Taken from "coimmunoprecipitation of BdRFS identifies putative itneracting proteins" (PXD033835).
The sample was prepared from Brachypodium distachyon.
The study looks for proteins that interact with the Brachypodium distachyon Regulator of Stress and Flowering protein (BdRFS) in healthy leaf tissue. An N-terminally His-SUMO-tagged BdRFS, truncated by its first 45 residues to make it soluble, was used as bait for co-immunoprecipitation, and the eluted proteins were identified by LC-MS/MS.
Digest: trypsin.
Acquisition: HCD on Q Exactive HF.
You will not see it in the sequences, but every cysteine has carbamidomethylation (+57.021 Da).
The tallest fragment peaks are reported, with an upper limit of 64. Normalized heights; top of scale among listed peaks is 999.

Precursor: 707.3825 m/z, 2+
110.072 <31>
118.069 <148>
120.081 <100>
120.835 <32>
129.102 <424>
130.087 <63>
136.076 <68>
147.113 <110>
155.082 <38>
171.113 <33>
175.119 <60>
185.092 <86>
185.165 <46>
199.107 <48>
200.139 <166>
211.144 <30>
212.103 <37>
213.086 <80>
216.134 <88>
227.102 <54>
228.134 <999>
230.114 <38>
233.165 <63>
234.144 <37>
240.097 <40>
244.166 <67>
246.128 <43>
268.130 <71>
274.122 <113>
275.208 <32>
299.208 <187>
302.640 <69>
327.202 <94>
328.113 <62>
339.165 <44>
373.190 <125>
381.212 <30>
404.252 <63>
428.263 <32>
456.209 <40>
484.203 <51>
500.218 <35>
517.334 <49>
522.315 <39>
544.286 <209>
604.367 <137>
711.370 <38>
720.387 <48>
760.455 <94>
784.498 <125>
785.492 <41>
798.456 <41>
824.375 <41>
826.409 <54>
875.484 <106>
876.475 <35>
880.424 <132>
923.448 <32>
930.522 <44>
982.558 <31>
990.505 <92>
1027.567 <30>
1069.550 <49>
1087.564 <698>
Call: GGIVPDDGVSLGTVK
Probability correct: 99%
Modifications: none
Formula: C61H104N16O22
Precursor mass error: -0.5 ppm
Matched intensity: 62%
Bonds covered: 9 of 14
Protein match: DUF7148 domain-containing protein (LOC100843546, I1HTM9)
Protein positions: 67-81
Residues whose order the peaks leave open: G1-I3, G8-V9, G12-V14
Peaks accounted for:
* 129.102 = y1-H2O
* 130.087 = y1-NH3
* 147.113 = y1
* 171.113 = int. GI
* 185.092 = int. PD-CO
* 200.139 = a3
* 213.086 = int. PD
* 228.134 = b3
* 299.208 = a4
* 327.202 = b4
* 328.113 = int. PDD
* 404.252 = y4
* 484.203 = int. PDDGV
* 517.334 = y5
* 544.286 = y11(2+)
* 604.367 = y6
* 760.455 = y8
* 875.484 = y9
* 990.505 = y10
* 1069.550 = y11-H2O
* 1087.564 = y11